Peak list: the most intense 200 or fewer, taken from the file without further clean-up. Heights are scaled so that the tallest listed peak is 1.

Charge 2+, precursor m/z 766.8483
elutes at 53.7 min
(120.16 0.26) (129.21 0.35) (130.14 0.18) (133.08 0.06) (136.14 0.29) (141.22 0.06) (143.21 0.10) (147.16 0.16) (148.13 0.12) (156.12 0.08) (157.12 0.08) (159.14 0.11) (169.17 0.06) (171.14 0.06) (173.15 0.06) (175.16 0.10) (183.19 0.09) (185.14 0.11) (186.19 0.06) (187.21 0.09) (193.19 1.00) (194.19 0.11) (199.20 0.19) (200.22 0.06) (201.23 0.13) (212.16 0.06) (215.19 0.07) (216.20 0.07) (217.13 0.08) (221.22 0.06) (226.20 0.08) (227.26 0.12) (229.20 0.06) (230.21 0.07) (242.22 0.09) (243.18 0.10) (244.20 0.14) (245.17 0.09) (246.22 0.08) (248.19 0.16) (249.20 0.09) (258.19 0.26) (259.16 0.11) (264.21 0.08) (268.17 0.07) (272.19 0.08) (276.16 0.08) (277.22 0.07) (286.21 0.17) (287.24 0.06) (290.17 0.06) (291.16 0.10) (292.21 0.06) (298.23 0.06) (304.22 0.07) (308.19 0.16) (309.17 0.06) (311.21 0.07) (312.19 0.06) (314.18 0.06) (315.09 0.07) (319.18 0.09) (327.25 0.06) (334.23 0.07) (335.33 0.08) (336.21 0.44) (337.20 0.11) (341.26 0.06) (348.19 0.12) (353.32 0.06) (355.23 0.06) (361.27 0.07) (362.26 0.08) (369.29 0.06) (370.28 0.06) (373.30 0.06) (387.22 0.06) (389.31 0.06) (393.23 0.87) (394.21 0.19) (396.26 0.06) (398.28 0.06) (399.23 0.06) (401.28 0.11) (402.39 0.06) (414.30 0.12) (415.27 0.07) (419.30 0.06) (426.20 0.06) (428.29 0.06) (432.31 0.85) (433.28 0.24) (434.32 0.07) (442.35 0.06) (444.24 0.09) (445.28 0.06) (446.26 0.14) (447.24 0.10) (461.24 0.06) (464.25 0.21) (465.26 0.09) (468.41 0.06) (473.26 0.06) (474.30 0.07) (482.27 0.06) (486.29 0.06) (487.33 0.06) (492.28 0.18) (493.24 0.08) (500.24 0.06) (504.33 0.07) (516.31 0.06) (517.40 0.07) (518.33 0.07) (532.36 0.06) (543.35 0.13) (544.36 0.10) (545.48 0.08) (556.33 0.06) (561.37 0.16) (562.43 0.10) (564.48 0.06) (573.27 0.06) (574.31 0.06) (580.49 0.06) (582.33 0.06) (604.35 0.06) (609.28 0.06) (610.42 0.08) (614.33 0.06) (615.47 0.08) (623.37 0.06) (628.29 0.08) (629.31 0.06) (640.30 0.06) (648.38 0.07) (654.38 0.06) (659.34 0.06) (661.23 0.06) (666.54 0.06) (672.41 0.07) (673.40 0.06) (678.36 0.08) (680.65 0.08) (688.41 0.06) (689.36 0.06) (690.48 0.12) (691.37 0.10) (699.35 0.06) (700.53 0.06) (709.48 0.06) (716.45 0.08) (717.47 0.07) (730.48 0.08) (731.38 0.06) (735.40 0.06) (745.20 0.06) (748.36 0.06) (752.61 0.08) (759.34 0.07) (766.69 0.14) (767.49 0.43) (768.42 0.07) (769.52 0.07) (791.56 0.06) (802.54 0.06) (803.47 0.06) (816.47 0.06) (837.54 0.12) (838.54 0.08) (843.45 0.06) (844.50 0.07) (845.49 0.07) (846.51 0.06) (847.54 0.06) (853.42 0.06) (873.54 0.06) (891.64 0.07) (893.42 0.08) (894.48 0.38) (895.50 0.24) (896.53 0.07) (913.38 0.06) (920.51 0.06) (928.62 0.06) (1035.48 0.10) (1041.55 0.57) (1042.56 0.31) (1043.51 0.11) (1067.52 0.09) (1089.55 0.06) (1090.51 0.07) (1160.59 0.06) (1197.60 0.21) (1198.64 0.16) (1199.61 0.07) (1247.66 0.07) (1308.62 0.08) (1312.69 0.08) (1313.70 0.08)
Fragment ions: 147.16 (y1 +K), 248.19 (y2 +T), 335.33 (y3 +S), 432.31 (y4 +P), 561.37 (y5 +E), 690.48 (y6 +E), 837.54 (y7 +F), 894.48 (y8 +G), 1041.55 (y9 +F), 1197.60 (y11 +GV), 1312.69 (y12 +D), 221.22 (b1 +(+57.02)-Y), 336.21 (b2 +D), 393.23 (b3 +G), 492.28 (b4 +V), 843.45 (b7 +FGF), 129.21 (y1-H2O), 230.21 (y2-H2O), 414.30 (y4-H2O), 543.35 (y5-H2O), 672.41 (y6-H2O), 474.30 (b4-H2O), 678.36 (b6-H2O), 193.19 (a1), 308.19 (a2), 464.25 (a4), 120.16 (imm(F)), 136.14 (imm(Y)), 394.21 (b3 iso1), 433.28 (y4 iso1), 493.24 (b4 iso1), 838.54 (y7 iso1), 895.50 (y8 iso1), 1042.56 (y9 iso1), 1313.70 (y12 iso1)
First choice: (+57.02)-YDGVFGFEEPSTK [0.85]
Chemical formula: C70H97N15O24 | Calculated monoisotopic mass: 1531.6831 Da | Precursor mass error: -0.7 ppm | Share of listed intensity explained: 39% | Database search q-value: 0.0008 | Organism: Exaiptasia diaphana | Residues the ladder does not order: none

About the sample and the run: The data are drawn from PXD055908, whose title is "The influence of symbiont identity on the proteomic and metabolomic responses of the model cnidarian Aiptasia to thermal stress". The material is from Exaiptasia diaphana. Recorded for this sample: material: host tissue fraction (symbionts removed). Peptides were generated by digestion with trypsin. These are HCD spectra acquired on Orbitrap Fusion Lumos. Fragment masses are of low resolution, good to about 0.5 m/z.